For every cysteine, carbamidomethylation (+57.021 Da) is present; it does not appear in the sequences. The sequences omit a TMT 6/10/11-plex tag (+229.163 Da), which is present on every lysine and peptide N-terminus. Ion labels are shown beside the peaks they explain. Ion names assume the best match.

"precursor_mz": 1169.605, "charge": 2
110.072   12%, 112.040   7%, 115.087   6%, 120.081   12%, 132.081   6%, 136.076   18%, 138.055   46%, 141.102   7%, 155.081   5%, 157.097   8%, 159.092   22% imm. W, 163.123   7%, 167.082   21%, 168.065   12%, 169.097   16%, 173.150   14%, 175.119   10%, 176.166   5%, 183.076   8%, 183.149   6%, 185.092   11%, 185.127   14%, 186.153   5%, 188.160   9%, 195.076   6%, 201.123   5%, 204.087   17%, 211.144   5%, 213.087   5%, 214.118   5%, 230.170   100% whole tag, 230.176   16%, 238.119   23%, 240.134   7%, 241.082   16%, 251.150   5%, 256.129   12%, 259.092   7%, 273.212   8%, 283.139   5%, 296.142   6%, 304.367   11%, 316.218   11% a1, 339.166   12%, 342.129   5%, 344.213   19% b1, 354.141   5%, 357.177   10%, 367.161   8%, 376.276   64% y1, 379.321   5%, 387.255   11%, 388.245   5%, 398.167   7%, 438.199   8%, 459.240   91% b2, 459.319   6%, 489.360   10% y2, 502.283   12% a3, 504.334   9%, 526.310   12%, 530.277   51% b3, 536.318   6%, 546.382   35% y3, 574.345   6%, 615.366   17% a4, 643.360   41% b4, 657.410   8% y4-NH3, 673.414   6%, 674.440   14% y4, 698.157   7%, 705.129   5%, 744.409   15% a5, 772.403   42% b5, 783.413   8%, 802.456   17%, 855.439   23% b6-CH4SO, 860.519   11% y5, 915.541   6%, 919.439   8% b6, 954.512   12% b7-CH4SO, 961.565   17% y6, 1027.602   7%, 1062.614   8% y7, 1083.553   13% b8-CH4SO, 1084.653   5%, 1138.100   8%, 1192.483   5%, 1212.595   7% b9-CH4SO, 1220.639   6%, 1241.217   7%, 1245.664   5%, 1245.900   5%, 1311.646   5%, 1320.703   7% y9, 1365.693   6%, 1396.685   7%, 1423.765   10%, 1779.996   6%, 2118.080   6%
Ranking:
  NDALEM[Oxidation]VEETTWQGLK (very high, 99%)
Chemical formula: C96[13C]8H166N22[15N]2O34S; Calculated mass: 2337.1928 Da; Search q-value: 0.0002; Protein: Very long-chain specific acyl-CoA dehydrogenase, mitochondrial (ACADVL, P49748); Observed mass: 2337.195 Da

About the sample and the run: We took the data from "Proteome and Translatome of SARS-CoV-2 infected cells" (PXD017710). Sample organism: Homo sapiens. Conditions of this sample: run type: fraction series; material: cells; fraction: 3. Protease: trypsin. Setup: Q Exactive HF, HCD.